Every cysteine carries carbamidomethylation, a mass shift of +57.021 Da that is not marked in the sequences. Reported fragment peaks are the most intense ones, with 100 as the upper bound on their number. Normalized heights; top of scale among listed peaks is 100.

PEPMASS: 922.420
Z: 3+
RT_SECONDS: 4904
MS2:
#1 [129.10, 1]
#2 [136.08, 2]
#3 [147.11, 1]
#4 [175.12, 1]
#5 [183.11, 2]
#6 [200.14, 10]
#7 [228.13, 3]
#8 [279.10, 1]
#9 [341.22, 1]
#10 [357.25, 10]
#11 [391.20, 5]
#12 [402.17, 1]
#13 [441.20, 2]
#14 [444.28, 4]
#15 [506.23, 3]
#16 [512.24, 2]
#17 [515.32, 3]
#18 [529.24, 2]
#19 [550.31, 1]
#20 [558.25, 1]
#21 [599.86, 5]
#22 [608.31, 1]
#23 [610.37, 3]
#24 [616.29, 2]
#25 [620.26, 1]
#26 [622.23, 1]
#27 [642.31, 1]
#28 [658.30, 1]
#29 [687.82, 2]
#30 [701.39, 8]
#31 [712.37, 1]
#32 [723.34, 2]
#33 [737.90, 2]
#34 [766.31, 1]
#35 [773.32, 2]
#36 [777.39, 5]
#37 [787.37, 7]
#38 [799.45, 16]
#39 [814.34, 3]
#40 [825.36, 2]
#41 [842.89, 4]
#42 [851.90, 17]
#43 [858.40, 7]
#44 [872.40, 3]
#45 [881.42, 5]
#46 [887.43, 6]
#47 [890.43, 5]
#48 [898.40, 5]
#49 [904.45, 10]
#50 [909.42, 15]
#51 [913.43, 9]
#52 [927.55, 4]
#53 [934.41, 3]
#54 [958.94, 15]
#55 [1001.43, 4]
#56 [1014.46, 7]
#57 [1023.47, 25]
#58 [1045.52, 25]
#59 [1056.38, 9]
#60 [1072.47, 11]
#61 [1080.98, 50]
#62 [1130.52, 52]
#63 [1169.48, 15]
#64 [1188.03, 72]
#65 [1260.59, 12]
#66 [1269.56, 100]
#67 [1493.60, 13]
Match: NLYDVDEVDEQREDGTGEGEASPLK [almost certain, 99%]
Mods: none; Chemical formula: C114H177N31O49; Calculated mass: 2764.2311 Da; Matched intensity: 72%; Backbone bonds with an ion: 16 of 24; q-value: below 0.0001; Source protein: ThiF family protein (BN1205_095620, A0A125YS80); Measured neutral mass: 2764.238 Da; Residues the ladder does not order: N1-L2, R12-D14, G15-E18, G19-E20, P23-L24
Annotated peaks:
* 129.10 = y_1-H2O
* 136.08 = Imm-Y
* 147.11 = y_1
* 200.14 = a_2
* 228.13 = b_2
* 279.10 = internal YD
* 357.25 = y_3
* 391.20 = b_3
* 444.28 = y_4
* 506.23 = b_4
* 515.32 = y_5
* 701.39 = y_7
* 723.34 = y_14^2
* 787.37 = y_15^2
* 842.89 = y_16-H2O^2
* 851.90 = y_16^2
* 909.42 = y_17^2
* 958.94 = y_18^2
* 1014.46 = y_19-H2O^2
* 1023.47 = y_19^2
* 1045.52 = y_11
* 1072.47 = y_20-NH3^2
* 1080.98 = y_20^2
* 1130.52 = y_21^2
* 1188.03 = y_22^2
* 1269.56 = y_23^2

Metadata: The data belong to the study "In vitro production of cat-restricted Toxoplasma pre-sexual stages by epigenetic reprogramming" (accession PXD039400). Organisms in this study: Homo sapiens and Toxoplasma gondii RH. The sample: strain: RH AP2XII-1 mAID / AP2XI-2 mAID; material: infected human foreskin fibroblast cells; genotype: AP2XII-1 and AP2XI-2 conditional double knockdown (auxin-inducible degron); treatment: indole-3-acetic acid (AP2 depletion); time: 48 h; medium: DMEM with 10% fetal bovine serum. The enzyme used for digestion was trypsin. Instrument of acquisition: Q Exactive HF.